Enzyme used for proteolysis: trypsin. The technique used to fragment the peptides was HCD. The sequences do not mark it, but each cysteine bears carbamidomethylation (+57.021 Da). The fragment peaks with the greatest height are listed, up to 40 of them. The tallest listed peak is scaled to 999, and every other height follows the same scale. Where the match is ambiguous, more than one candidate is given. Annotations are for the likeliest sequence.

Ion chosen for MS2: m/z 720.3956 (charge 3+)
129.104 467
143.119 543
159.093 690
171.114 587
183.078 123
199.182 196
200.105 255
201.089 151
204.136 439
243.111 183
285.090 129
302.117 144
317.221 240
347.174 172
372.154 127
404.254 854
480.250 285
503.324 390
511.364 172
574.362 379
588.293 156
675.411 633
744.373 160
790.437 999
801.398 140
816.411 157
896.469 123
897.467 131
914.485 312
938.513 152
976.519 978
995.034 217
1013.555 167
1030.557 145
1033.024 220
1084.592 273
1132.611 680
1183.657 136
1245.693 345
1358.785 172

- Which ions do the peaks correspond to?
  204.14 y2, 317.22 y3, 404.25 y4, 503.32 y5, 574.36 y6, 675.41 y7, 790.44 y8, 976.52 y9, 1132.61 y11, 1245.69 y12, 1358.79 y13, 995.03 y19^2, 1030.56 y20^2, 171.11 b2, 801.40 b8, 914.49 b9, 1084.59 b11, 1183.66 b12, 129.10 y1-H2O, 480.25 y9-NH3^2, 896.47 b9-H2O, 897.47 b9-NH3, 143.12 a2, 183.08 int. AE-H2O, 201.09 int. AE, 243.11 int. ANG, 302.12 int. WD, 372.15 int. NGAE, 159.09 immonium W

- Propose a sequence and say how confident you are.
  {"VANGAEMKILGVWDTAVSLGK": "99%"}

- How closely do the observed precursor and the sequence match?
  The calculated m/z comes out at 720.3892, for an error of +9.0 ppm.